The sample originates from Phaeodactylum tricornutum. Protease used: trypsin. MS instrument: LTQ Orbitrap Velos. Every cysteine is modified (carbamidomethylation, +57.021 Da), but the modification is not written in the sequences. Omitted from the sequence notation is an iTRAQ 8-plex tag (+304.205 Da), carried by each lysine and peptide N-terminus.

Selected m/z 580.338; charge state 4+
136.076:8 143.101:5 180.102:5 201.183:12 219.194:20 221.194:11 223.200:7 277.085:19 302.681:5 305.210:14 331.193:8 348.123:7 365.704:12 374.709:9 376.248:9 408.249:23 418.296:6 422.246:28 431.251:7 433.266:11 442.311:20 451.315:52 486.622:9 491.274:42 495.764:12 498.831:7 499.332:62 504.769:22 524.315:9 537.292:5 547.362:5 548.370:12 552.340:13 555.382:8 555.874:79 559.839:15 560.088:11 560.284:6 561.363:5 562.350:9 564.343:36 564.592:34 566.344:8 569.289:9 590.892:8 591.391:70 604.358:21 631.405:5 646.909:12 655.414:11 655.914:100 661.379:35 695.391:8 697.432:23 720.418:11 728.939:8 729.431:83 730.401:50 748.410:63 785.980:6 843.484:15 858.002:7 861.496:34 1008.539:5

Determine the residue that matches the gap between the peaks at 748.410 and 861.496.
The gap is 113.086, which matches leucine or isoleucine (L/I), residue mass 113.084.

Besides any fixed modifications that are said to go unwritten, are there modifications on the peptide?
Yes. Reportable: oxidation on M7.

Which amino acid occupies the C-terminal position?
The residue is lysine (K).

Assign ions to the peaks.
451.32 is y1 +K, 442.31 is y2^2 +K, 499.33 is y3^2 +N, 555.87 is y4^2 +L, 591.39 is y5^2 +A, 655.91 is y6^2 +E, 729.43 is y7^2 +M(+15.99), 486.62 is y7^3, 785.98 is y8^2 +L, 524.32 is y8^3, 858.00 is y10^2 +GS, 376.25 is b1 +A, 491.27 is b2 +D, 604.36 is b3 +L, 661.38 is b4 +G, 748.41 is b5 +S, 861.50 is b6 +L, 547.36 is y4-NH3^2, 646.91 is y6-H2O^2, 697.43 is y7-CH4SO^2, 730.40 is b5-H2O, 843.48 is b6-H2O, 720.42 is a5, 564.34 is p-CH4SO^4, 277.09 is M(+15.99)E internal, 348.12 is M(+15.99)EA internal, 305.21 is cleaved tag, 564.59 is p-CH4SO^4+i

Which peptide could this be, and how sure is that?
#1 ADLGSLM(+15.99)EALNKK (confidence 99%)